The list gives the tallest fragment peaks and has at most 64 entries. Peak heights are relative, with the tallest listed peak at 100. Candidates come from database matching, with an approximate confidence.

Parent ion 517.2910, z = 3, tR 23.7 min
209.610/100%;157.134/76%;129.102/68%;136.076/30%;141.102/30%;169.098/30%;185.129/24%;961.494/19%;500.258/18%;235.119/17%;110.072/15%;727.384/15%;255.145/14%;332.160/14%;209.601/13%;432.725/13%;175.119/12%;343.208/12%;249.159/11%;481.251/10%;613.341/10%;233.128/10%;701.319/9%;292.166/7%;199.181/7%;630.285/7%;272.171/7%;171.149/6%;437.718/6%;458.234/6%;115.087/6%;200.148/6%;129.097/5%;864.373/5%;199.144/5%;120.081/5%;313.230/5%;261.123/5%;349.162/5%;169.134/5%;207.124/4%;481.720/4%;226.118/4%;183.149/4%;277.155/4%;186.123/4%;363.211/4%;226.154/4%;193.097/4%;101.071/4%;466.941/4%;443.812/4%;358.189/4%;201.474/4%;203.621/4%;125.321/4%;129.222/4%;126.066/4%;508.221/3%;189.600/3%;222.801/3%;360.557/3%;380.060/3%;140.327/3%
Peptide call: AILYKPHNIGGNPR
Confidence in the match: 99%
PTMs: none
Elemental formula: C70H112N22O18
Mass error: -0.9 ppm
Cleavages seen: 8 of 13
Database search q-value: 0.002
Order not shown by the fragments: A1-I2, L3-K5, G10-N12
Fragment annotation:
209.610/100% <n/a>;157.134/76% <a2>;129.102/68% <n/a>;136.076/30% <Imm-Y>;141.102/30% <n/a>;169.098/30% <n/a>;185.129/24% <b2>;961.494/19% <y9>;500.258/18% <y5>;235.119/17% <n/a>;110.072/15% <Imm-H>;727.384/15% <y7>;255.145/14% <y2-NH3>;332.160/14% <n/a>;209.601/13% <n/a>;432.725/13% <y8^2+>;175.119/12% <y1>;343.208/12% <n/a>;249.159/11% <n/a>;481.251/10% <y9^2+>;613.341/10% <y6>;233.128/10% <n/a>;701.319/9% <n/a>;292.166/7% <n/a>;199.181/7% <n/a>;630.285/7% <n/a>;272.171/7% <y2>;171.149/6% <n/a>;437.718/6% <n/a>;458.234/6% <n/a>;115.087/6% <n/a>;200.148/6% <n/a>;129.097/5% <n/a>;864.373/5% <n/a>;199.144/5% <n/a>;120.081/5% <n/a>;313.230/5% <n/a>;261.123/5% <n/a>;349.162/5% <int(PHN)>;169.134/5% <n/a>;207.124/4% <n/a>;481.720/4% <n/a>;226.118/4% <n/a>;183.149/4% <n/a>;277.155/4% <n/a>;186.123/4% <n/a>;363.211/4% <int(KPH)>;226.154/4% <n/a>;193.097/4% <n/a>;101.071/4% <n/a>;466.941/4% <n/a>;443.812/4% <n/a>;358.189/4% <n/a>;201.474/4% <n/a>;203.621/4% <n/a>;125.321/4% <n/a>;129.222/4% <n/a>;126.066/4% <n/a>;508.221/3% <n/a>;189.600/3% <n/a>;222.801/3% <n/a>;360.557/3% <n/a>;380.060/3% <n/a>;140.327/3% <n/a>

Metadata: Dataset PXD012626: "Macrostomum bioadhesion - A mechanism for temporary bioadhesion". Organism of origin: Macrostomum lignano. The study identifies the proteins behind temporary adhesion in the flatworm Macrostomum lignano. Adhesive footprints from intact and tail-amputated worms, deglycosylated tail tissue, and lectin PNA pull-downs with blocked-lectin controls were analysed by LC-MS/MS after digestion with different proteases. Protein digestion was performed with trypsin. Fragment spectra were generated by HCD and measured on Q Exactive.